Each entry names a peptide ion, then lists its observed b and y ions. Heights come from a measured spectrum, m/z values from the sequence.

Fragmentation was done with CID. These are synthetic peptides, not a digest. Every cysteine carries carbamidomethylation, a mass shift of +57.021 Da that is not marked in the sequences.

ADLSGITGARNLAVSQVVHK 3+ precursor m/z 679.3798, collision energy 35
192.124	1	y3^2
284.172	4	y2
300.155	7	b3
349.203	6	y6^2
383.240	5	y3
387.187	10	b4
398.737	6	y7^2
444.209	6	b5
482.309	7	y4
490.798	3	y9^2
557.293	16	b6
585.317	26	b12^2
610.367	10	y5
620.836	31	b13^2
625.870	10	y11^2
658.341	16	b7
661.389	25	y12^2
670.370	30	b14^2
689.899	32	y13^2
697.399	45	y6
713.886	2	b15^2
715.362	2	b8
740.423	100	y14^2
777.915	3	b16^2
786.399	3	b9
796.468	60	y7
796.965	60	y15^2
825.476	86	y16^2
827.450	10	b17^2
867.505	34	y8
868.992	78	y17^2
876.984	8	b18^2
925.534	32	y18^2
942.500	2	b10
945.513	32	b19^2
980.589	2	y9
1056.543	9	b11
1094.632	2	y10
1169.627	2	b12
1240.664	5	b13
1339.733	3	b14
1554.823	1	b16
1653.892	1	b17

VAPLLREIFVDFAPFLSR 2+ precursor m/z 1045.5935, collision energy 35
375.235	1	y3
381.250	5	b4
494.334	2	b5
522.303	4	y4
526.282	4	y9^2
599.816	1	y10^2
619.356	10	y5
650.435	7	b6
656.358	15	y11^2
690.393	9	y6
700.900	3	b12^2
736.419	4	b13^2
779.477	6	b7
798.930	7	y13^2
837.462	94	y7
855.472	19	y14^2
858.480	4	b15^2
892.561	10	b8
912.014	24	y15^2
952.489	28	y8
958.538	7	b17^2
960.541	24	y16^2
1051.557	3	y9
1138.698	8	b10
1198.625	8	y10
1253.725	100	b11
1311.710	18	y11
1400.794	4	b12
1440.752	11	y12
1471.831	11	b13
1568.884	1	b14
1596.853	4	y13
1709.937	1	y14
1829.036	1	b16
1916.068	2	b17
1991.111	1	y17

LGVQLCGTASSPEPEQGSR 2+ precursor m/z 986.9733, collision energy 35
319.172	3	y3
398.240	5	b4
447.231	11	y4
511.324	6	b5
537.247	1	y10^2
576.274	2	y5
623.289	1	y12^2
671.354	8	b6
673.326	86	y6
728.376	4	b7
731.815	1	y14^2
788.357	3	y15^2
802.369	8	y7
829.424	8	b8
852.386	10	y16^2
899.422	100	y8
900.461	43	b9
930.431	5	y18^2
986.454	1	y9
1073.486	61	y10
1074.525	36	b11
1144.523	32	y11
1171.578	1	b12
1245.571	12	y12
1300.620	33	b13
1302.592	39	y13
1397.673	1	b14
1462.623	34	y14
1526.716	4	b15
1575.707	13	y15
1654.774	6	b16
1703.765	1	y16
1711.796	2	b17
1798.828	3	b18

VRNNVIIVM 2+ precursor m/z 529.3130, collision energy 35
150.058	3	y1
249.127	41	y2
256.177	1	b2
292.169	1	b5^2
348.711	3	b6^2
362.211	12	y3
370.220	2	b3
405.253	37	b7^2
454.787	100	b8^2
475.295	13	y4
479.779	18	y8^2
484.263	8	b4
574.363	1	y5
583.331	10	b5
688.406	1	y6
696.415	26	b6
802.449	1	y7
809.499	77	b7
908.568	22	b8
958.550	1	y8

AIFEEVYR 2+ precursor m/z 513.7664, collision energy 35
175.119	2	y1
185.128	16	b2
283.650	1	y4^2
332.197	6	b3
338.182	12	y2
348.172	1	y5^2
421.706	62	y6^2
437.251	8	y3
461.239	7	b4
478.248	3	y7^2
566.293	16	y4
590.282	5	b5
689.350	9	b6
695.336	20	y5
842.404	100	y6
852.414	5	b7
955.488	1	y7

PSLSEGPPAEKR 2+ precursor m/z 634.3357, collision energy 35
185.092	2	b2
298.176	7	b3
303.214	23	y2
349.203	3	y6^2
377.714	2	y7^2
385.208	6	b4
432.257	4	y3
442.235	3	y8^2
485.751	14	y9^2
503.294	3	y4
514.251	15	b5
542.293	18	y10^2
547.280	2	b11^2
571.272	5	b6
585.809	24	y11^2
600.346	7	y5
668.325	2	b7
697.399	69	y6
754.421	100	y7
765.378	2	b8
836.415	2	b9
883.463	26	y8
965.457	19	b10
970.495	34	y9
1083.579	7	y10
1093.552	8	b11
1170.611	3	y11

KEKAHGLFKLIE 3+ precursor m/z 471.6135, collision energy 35
129.576	1	b2^2
148.060	13	y1
229.142	1	b4^2
258.145	2	b2
261.145	12	y2
297.672	17	b5^2
325.200	1	y5^2
326.182	5	b6^2
374.229	31	y3
381.742	1	y6^2
382.724	18	b7^2
386.240	2	b3
410.252	1	y7^2
456.259	10	b8^2
457.277	4	b4
478.782	5	y8^2
502.324	7	y4
514.300	2	y9^2
520.306	23	b9^2
576.848	41	b10^2
578.348	24	y10^2
594.336	6	b5
633.390	100	b11^2
642.869	90	y11^2
649.392	26	y5
651.357	1	b6
762.476	5	y6
764.441	2	b7
819.497	21	y7
911.510	2	b8
956.556	1	y8
1027.594	1	y9
1039.605	1	b9

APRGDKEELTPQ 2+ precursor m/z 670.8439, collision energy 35
244.129	87	y2
313.174	1	b6^2
325.198	2	b3
345.177	14	y3
382.220	1	b4
442.217	2	b8^2
458.261	3	y4
480.238	1	y8^2
497.247	13	b5
498.759	5	b9^2
508.748	1	y9^2
549.283	46	b10^2
586.799	6	y10^2
587.304	6	y5
597.809	16	b11^2
625.342	9	b6
635.325	5	y11^2
716.346	1	y6
754.384	8	b7
844.441	4	y7
883.427	15	b8
959.468	1	y8
996.511	34	b9
1016.490	1	y9
1097.559	100	b10
1194.611	1	b11